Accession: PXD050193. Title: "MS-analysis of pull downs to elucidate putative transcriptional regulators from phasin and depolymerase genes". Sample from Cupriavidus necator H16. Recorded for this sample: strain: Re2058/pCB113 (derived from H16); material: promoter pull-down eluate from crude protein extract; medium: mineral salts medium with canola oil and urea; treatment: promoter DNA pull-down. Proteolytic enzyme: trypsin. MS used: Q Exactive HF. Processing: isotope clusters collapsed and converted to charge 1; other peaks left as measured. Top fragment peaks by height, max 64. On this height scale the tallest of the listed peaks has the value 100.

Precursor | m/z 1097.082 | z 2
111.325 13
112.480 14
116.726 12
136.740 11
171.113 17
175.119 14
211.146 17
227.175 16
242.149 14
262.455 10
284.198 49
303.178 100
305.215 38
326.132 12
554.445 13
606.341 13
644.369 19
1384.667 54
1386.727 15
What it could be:
1) GLLLANQVGEYYLDLLDQR (confidence 90%)
Modifications: none
Bonds covered: 6 of 18
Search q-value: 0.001
Organism: Cupriavidus necator
Neutral mass: 2192.149 Da
Order taken from the database: G1-L2, L4-V8, G9-D14, L15-D17
What each peak is: y1 (175.119); y2 (303.178); y5 (644.369); y11 (1384.667); b2 (171.113); b3 (284.198); LL internal (227.175)